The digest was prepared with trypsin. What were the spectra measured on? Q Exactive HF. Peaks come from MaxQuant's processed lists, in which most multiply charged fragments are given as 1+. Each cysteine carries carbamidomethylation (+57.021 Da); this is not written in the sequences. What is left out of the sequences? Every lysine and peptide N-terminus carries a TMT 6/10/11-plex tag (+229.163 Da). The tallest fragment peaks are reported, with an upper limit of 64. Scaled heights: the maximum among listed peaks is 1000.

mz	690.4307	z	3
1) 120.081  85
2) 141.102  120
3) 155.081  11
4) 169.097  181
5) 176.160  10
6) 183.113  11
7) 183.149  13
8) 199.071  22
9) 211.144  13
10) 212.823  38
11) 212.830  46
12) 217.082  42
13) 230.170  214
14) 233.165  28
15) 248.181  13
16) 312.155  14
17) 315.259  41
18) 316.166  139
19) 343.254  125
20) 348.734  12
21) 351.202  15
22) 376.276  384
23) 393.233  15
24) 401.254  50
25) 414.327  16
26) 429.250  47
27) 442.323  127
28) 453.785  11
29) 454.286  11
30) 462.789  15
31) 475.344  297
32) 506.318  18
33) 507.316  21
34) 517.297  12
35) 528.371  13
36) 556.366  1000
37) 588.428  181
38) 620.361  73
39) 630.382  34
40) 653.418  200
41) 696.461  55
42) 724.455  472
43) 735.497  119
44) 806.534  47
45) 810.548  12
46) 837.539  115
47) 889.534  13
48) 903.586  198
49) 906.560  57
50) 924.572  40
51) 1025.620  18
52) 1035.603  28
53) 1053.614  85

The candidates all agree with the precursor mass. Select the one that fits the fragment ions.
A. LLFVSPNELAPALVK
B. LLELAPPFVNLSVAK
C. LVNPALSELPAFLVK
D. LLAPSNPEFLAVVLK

C
b and y ions with a match: 4 for A, 2 for B, 14 for C and 3 for D.

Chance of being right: 0.99
Fragment assignments:
376.276	y1
475.344	y2
588.428	y3
735.497	y4
806.534	y5
903.586	y6
343.254	b1
442.323	b2
556.366	b3
653.418	b4
724.455	b5
837.539	b6
924.572	b7
1053.614	b8
906.560	b7-H2O
1035.603	b8-H2O
315.259	a1
414.327	a2
528.371	a3
696.461	a5
1025.620	a8
141.102	int PA-CO
169.097	int PA
183.149	int LP-CO
199.071	int SE-H2O
211.144	int LP
217.082	int SE
316.166	int PAF
429.250	int LPAF
120.081	F immonium
230.170	cleaved tag